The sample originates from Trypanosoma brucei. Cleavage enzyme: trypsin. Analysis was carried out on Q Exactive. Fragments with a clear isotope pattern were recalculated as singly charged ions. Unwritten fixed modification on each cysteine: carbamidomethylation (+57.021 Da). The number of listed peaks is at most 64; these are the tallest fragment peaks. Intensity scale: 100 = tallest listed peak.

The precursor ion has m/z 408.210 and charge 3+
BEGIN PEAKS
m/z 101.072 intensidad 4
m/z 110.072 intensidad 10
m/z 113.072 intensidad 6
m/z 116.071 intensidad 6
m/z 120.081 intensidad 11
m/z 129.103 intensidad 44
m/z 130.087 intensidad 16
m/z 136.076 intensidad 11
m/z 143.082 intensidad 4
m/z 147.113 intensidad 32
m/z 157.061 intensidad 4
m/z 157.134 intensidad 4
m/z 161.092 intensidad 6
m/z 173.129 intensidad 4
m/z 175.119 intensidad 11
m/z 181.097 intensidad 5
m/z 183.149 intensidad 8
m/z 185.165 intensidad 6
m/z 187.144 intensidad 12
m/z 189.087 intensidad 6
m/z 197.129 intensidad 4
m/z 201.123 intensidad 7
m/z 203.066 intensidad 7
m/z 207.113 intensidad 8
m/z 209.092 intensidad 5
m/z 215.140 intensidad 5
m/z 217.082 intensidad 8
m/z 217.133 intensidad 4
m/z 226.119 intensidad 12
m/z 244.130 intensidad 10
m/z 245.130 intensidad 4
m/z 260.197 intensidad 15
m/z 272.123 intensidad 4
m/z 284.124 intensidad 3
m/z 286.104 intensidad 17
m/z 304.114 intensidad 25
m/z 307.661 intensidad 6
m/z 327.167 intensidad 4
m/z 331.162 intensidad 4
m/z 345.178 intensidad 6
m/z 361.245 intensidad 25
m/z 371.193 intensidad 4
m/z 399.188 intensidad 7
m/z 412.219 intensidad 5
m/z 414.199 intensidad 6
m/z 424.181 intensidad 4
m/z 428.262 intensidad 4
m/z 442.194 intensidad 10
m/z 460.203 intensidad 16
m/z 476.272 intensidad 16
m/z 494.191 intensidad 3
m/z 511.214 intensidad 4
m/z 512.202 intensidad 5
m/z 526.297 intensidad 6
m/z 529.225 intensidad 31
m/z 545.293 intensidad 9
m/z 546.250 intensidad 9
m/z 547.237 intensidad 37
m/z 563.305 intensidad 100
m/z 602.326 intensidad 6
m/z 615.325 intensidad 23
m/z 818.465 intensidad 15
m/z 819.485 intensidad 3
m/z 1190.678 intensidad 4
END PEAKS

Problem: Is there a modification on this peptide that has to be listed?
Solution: None to report.

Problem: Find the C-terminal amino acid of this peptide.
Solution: Residue: lysine (K).

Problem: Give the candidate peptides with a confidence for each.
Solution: DKTDSLSDTLK (prob. 0.99)

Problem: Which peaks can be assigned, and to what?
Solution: 129.103 y1-H2O; 130.087 y1-NH3; 147.113 y1; 173.129 internal SL-CO; 187.144 internal TL-CO; 189.087 internal TD-CO; 197.129 internal TL-H2O; 201.123 internal SL; 203.066 internal DS; 215.140 internal TL; 217.082 internal TD; 226.119 b2-H2O; 244.130 b2; 260.197 y2; 286.104 internal TDS-H2O; 304.114 internal TDS; 327.167 b3-H2O; 345.178 b3; 361.245 y3; 442.194 b4-H2O; 460.203 b4; 476.272 y4; 529.225 b5-H2O; 545.293 y5-H2O; 547.237 b5; 563.305 y5